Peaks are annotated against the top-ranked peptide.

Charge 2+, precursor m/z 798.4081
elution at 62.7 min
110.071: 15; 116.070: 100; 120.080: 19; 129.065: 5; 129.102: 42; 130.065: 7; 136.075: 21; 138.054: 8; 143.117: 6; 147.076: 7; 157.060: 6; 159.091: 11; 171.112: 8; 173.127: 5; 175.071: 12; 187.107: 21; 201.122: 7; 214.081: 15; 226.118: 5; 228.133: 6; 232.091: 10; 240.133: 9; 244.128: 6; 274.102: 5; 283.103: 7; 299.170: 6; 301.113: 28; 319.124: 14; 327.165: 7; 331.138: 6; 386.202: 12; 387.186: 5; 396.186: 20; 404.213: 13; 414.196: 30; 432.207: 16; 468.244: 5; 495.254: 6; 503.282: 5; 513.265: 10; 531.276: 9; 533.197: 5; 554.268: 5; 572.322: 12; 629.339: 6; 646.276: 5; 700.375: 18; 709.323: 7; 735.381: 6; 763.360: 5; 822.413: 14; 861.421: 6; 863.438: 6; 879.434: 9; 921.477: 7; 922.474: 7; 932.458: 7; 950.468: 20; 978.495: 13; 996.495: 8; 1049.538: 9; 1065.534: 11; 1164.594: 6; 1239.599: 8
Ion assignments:
116.070: y1 +P
187.107: y2 +A
244.128: y3 +G
978.495: y9
1065.534: y10 +S
1164.594: y11 +V
175.071: b2 +SS
232.091: b3 +G
319.124: b4 +S
432.207: b5 +L
531.276: b6 +V
996.495: b10
1239.599: b12 +WG
226.118: y3-H2O
157.060: b2-H2O
214.081: b3-H2O
301.113: b4-H2O
414.196: b5-H2O
513.265: b6-H2O
763.360: b8-H2O
147.076: a2
404.213: a5
503.282: a6
129.065: int GA
143.117: int GI-CO
171.112: int GI
173.127: int SL-CO
201.122: int SL
228.133: int GIG
299.170: int GIGA
331.138: int SWG
136.075: Y immonium
159.091: W immonium
First choice: SSGSLVSYKSWGIGAP (high, 99%)
Modifications: none
Calculated monoisotopic mass: 1594.7991 Da
Mass error: +1.6 ppm
Share of listed intensity explained: 58%
Taxon: Homo sapiens
Precursor neutral mass: 1594.802 Da

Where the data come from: This sample is of Homo sapiens origin. Experimental condition: material: tumor tissue; clinical group: clear cell renal cell carcinoma; extract: HLA class II peptides (Tü39 and L243 immunoprecipitation). The samples were not digested with a protease. Measured on LTQ Orbitrap (HCD).